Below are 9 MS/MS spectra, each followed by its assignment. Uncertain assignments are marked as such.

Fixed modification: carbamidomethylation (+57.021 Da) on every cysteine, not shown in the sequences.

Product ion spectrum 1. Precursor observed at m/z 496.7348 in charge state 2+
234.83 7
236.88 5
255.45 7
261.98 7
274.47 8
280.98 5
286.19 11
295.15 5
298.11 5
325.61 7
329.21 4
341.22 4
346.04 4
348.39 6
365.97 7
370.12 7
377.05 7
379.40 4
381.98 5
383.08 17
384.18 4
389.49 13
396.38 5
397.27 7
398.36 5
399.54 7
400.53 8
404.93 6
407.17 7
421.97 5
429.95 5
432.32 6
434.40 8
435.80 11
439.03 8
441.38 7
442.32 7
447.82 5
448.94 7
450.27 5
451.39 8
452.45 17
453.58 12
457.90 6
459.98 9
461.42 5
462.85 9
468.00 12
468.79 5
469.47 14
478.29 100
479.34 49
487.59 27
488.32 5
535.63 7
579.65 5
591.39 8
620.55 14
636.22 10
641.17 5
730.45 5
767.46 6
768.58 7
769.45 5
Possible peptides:
1) (-17.03)-QNFSMQVR (prob. 90%)
Matched intensity: 6%
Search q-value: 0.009
Neutral mass: 991.455 Da
Ions assigned:
274.47 y(2)
620.55 y(5)
767.46 y(6)
591.39 b(5)

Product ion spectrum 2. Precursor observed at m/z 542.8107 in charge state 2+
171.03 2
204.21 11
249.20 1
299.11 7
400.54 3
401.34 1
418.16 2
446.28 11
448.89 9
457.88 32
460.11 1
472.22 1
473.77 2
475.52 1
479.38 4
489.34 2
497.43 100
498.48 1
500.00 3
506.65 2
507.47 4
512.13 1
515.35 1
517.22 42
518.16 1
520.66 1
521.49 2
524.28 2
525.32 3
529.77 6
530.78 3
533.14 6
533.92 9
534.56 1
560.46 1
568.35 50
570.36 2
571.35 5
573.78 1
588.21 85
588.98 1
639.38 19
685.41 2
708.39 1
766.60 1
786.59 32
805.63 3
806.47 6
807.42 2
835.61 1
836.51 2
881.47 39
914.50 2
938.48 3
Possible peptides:
1) GIQFAAPPVGK (prob. 99%)
Matched intensity: 85%
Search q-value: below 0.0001
Protein match: Carboxylic ester hydrolase (BN1708_010255, A0A0G4KPQ8)
Neutral mass: 1083.607 Da
Ions assigned:
204.21 y(2)
497.43 y(5)
568.35 y(6)
639.38 y(7)
786.59 y(8)
914.50 y(9)
457.88 y(9) 2+
299.11 b(3)
446.28 b(4)
517.22 b(5)
588.21 b(6)
685.41 b(7)
881.47 b(9)
938.48 b(10)
479.38 y(5)-H2O
570.36 b(6)-H2O
571.35 b(6)-NH3
418.16 a(4)
533.92 prec-H2O 2+
498.48 y(5) 13C
518.16 b(5) 13C

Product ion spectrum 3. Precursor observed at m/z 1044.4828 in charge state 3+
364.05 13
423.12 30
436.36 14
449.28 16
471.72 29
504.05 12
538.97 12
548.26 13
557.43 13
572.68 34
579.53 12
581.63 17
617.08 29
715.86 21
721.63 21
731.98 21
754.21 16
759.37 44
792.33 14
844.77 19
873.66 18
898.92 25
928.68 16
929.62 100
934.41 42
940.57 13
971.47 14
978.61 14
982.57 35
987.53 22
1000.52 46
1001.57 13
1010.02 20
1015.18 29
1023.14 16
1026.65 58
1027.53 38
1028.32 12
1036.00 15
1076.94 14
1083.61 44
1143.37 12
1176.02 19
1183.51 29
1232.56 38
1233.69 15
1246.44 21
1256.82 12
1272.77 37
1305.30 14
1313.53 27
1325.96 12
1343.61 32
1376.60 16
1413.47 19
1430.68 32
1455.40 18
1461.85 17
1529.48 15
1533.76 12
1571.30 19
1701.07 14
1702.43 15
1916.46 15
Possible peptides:
1) AYEAANFGFDCPLSASPTPDFPGFTPQAR (prob. 99%)
Matched intensity: 26%
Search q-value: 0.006
Neutral mass: 3130.427 Da
Ions assigned:
572.68 y(5)
873.66 y(8)
1232.56 y(11)
617.08 y(11) 2+
1430.68 y(13)
715.86 y(13) 2+
759.37 y(14) 2+
1183.51 y(22) 2+
1256.82 y(23) 2+
1313.53 y(24) 2+
364.05 b(3)
971.47 b(9)
1246.44 b(11)
1343.61 b(12)
1233.69 y(11) 13C

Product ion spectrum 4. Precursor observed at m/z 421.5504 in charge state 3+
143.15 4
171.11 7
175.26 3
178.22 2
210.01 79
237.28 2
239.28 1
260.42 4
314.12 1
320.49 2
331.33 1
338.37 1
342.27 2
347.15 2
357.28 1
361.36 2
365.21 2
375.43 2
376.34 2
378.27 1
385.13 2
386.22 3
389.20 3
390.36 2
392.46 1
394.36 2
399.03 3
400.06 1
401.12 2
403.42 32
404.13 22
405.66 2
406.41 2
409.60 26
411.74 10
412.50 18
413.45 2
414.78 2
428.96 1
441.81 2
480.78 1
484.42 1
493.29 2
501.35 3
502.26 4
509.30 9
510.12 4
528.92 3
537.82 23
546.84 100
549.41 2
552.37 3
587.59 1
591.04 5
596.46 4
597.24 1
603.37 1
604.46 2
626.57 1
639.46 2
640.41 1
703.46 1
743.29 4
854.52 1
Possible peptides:
1) AVTHAGSSYELK (prob. 99%)
Matched intensity: 35%
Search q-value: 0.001
Neutral mass: 1261.629 Da
Ions assigned:
389.20 y(3)
552.37 y(4)
546.84 y(10) 2+
596.46 y(11) 2+
171.11 b(2)
502.26 b(10) 2+
537.82 y(10)-H2O 2+
143.15 a(2)
509.30 a(6)

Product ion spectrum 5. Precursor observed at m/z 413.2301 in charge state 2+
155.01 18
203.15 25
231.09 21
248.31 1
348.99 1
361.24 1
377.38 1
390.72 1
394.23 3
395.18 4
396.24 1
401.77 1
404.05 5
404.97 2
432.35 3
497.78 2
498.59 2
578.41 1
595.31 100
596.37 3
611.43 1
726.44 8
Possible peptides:
1) VMYALTK (prob. 99%)
Matched intensity: 79%
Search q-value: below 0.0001
Neutral mass: 824.446 Da
Ions assigned:
432.35 y(4)
595.31 y(5)
726.44 y(6)
231.09 b(2)
394.23 b(3)
203.15 a(2)
596.37 y(5) 13C

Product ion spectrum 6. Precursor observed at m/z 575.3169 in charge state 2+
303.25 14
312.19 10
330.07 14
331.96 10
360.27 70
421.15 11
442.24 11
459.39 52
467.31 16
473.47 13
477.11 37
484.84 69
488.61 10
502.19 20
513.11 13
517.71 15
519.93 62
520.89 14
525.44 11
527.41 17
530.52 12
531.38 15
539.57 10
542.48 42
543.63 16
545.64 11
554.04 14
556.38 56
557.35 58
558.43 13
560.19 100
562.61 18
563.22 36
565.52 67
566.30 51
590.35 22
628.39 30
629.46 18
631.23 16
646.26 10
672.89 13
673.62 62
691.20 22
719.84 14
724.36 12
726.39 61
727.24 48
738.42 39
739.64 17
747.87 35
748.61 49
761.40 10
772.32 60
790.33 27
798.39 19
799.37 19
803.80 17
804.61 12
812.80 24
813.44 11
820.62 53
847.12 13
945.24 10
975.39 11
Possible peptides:
1) DTLFLTVGQR (prob. 99%)
Matched intensity: 30%
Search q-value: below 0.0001
Neutral mass: 1148.619 Da
Ions assigned:
303.25 y(2)
360.27 y(3)
459.39 y(4)
560.19 y(5)
673.62 y(6)
820.62 y(7)
467.31 y(8) 2+
330.07 b(3)
477.11 b(4)
590.35 b(5)
691.20 b(6)
790.33 b(7)
975.39 b(9)
442.24 y(4)-NH3
312.19 b(3)-H2O

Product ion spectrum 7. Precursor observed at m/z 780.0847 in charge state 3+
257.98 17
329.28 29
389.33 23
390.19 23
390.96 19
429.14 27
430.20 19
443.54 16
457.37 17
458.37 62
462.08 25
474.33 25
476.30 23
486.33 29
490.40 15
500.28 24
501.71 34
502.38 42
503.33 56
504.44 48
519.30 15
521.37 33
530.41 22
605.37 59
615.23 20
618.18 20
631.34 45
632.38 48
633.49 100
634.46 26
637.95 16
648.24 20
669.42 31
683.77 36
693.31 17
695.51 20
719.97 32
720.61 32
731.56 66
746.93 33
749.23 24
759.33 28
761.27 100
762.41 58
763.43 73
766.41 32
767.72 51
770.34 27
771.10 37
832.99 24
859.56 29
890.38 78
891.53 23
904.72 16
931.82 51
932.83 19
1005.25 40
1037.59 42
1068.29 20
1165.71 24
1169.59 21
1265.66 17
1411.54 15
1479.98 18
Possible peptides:
1) VPFPVLISNVQATLQGSEEPGR (prob. 90%)
Matched intensity: 19%
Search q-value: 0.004
Neutral mass: 2337.232 Da
Ions assigned:
329.28 y(3)
458.37 y(4)
731.56 y(7)
859.56 y(8)
766.41 b(7)
1265.66 b(12)
633.49 b(12) 2+
683.77 b(13) 2+
1479.98 b(14)
832.99 b(16) 2+

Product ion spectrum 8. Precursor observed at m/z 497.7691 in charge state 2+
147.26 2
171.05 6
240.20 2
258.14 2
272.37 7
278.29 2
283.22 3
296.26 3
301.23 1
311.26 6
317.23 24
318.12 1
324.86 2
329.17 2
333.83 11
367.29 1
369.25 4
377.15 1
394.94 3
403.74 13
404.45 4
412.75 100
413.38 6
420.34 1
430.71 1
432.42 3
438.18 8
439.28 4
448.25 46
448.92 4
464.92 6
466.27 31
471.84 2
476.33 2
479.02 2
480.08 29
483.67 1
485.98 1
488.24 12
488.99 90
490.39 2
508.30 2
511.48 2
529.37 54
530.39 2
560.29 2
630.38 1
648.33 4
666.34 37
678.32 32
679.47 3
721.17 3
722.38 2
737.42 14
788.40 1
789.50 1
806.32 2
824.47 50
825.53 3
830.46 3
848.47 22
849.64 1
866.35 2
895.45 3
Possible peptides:
1) VASAHPDGIK (prob. 99%)
Matched intensity: 82%
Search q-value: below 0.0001
Neutral mass: 993.524 Da
Ions assigned:
147.26 y(1)
317.23 y(3)
432.42 y(4)
529.37 y(5)
666.34 y(6)
333.83 y(6) 2+
737.42 y(7)
369.25 y(7) 2+
824.47 y(8)
412.75 y(8) 2+
895.45 y(9)
171.05 b(2)
258.14 b(3)
466.27 b(5)
678.32 b(7)
848.47 b(9)
648.33 y(6)-H2O
403.74 y(8)-H2O 2+
240.20 b(3)-H2O
311.26 b(4)-H2O
830.46 b(9)-H2O
438.18 a(5)
448.25 y(9) 2+ or b(5)-H2O
488.99 prec-H2O 2+
530.39 y(5) 13C
679.47 b(7) 13C
825.53 y(8) 13C
849.64 b(9) 13C

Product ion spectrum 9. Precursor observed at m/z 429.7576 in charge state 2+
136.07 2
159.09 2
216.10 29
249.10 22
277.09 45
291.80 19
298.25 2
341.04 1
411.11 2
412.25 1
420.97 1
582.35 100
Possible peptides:
1) YLPLPGAK (prob. 60%)
2) anything else (prob. 40%)
Neutral mass: 857.501 Da
Ions assigned:
582.35 y(6)
291.80 y(6) 2+
277.09 b(2)
249.10 a(2)

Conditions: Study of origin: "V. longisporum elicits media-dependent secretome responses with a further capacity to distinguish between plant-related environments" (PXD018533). The sample was taken from Verticillium longisporum. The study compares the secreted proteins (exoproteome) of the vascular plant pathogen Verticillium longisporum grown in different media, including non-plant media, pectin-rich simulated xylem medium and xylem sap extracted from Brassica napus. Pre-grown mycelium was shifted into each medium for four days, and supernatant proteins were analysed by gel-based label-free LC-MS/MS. The sample: strain: Vl43; material: culture supernatant (exoproteome); medium: simulated xylem medium; time: 4 days in test medium after 4 days pre-culture. The peptides result from digestion with trypsin. Spectra were recorded on LTQ Orbitrap Velos using CID fragmentation. Fragment masses are of low resolution, good to about 0.5 m/z.